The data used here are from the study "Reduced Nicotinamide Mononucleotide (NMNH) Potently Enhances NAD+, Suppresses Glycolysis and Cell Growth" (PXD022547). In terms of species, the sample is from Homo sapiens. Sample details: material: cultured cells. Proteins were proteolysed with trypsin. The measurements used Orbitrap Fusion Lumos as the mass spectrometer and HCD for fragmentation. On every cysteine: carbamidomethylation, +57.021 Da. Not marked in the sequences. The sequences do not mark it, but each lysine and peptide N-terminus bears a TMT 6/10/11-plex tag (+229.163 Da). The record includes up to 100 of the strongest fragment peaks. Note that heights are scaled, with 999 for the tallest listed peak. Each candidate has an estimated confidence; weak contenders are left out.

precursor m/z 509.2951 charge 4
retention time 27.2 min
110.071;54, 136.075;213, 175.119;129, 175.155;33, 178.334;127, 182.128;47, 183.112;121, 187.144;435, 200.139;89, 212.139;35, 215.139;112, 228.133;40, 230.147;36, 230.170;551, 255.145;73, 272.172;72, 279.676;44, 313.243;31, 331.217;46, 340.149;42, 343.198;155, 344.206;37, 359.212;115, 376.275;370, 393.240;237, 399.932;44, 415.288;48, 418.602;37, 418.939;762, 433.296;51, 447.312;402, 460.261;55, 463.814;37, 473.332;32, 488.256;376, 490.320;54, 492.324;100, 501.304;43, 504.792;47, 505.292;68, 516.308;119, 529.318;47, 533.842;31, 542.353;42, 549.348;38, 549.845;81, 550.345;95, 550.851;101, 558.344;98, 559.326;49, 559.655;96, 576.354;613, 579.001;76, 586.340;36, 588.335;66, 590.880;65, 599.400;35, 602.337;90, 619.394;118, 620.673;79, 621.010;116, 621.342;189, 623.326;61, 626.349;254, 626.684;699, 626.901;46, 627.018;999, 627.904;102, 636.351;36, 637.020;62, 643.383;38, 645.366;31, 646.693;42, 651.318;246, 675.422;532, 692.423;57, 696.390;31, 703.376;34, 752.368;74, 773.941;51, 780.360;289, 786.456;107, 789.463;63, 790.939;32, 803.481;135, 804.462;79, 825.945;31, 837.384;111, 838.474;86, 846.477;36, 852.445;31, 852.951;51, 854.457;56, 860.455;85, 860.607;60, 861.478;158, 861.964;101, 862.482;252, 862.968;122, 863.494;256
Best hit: EEYEGPNKKPR (prob. 99%)
PTMs: only the fixed ones; Chemical formula: C82[13C]12H151N20[15N]3O26; Mass error: -0.1 ppm; Share of listed intensity explained: 31%; From protein: Splicing factor, proline- and glutamine-rich (SFPQ, P23246); Protein positions: 696-706; Organism: Homo sapiens; Measured neutral mass: 2033.151 Da
Peak identities:
136.075,imm Y
175.119,y1
230.170,intact tag
255.145,y2-NH3
272.172,y2
331.217,a1
359.212,b1
399.932,y6^3
418.939,y7^3
460.261,a2
488.256,b2
504.792,precursor-H2O^4
516.308,y9^3
542.353,y5-NH3^2
559.326,y10^3
559.655,y10^3 13C
588.335,b9^3
590.880,y6-NH3^2
599.400,y6^2
619.394,y7-NH3^2
623.326,a3
627.904,y7^2
651.318,b3
692.423,y8^2
703.376,b8^2
752.368,a4
780.360,b4
837.384,b5
838.474,y10^2